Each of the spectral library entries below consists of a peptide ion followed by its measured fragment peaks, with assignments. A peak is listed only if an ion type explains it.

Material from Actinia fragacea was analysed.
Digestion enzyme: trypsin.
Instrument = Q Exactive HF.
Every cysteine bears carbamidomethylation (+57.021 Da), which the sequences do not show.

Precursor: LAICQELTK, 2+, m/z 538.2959
101.071|7% = imm(Q)
129.102|100% = y1-H2O
130.086|7% = y1-NH3
133.043|9% = imm(C(cam))
147.113|18% = y1
157.133|36% = a2
185.128|25% = b2
248.160|7% = y2
361.244|8% = y3
389.691|4% = y6++
418.138|9% = int. CQE
446.234|5% = y7++
490.286|25% = y4
531.221|10% = int. ICQE
601.319|4% = y5-NH3
618.345|9% = y5
778.374|43% = y6
891.458|26% = y7
962.493|17% = y8
Certainty: 0.99

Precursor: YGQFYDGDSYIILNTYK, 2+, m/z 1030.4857
101.071|86% = imm(Q)
120.081|19% = imm(F)
129.102|15% = y1-H2O
136.075|75% = imm(Y)
186.087|20% = int. GQ
221.091|24% = b2
310.176|30% = y2
349.149|100% = b3
411.223|23% = y3
525.265|58% = y4
638.347|67% = y5
751.427|39% = y6
864.512|23% = y7
1286.650|58% = y11
1401.691|79% = y12
1564.744|57% = y13
1711.805|23% = y14
Certainty: 0.99

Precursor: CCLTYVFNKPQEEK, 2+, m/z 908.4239
129.102|28% = y1-H2O
133.042|16% = a1
136.075|17% = imm(Y)
147.112|15% = y1
258.143|11% = y2-H2O
321.068|100% = b2
387.187|11% = y3-H2O
434.151|46% = b3
517.188|34% = b4-H2O
535.198|19% = b4
612.295|11% = y5-H2O
630.309|94% = y5
680.246|29% = b5-H2O
758.399|28% = y6
872.439|31% = y7
899.915|25% = precursor-NH3++
1019.510|84% = y8
1118.574|54% = y9
1281.636|44% = y10
1382.684|49% = y11
1495.771|23% = y12
Certainty: 0.99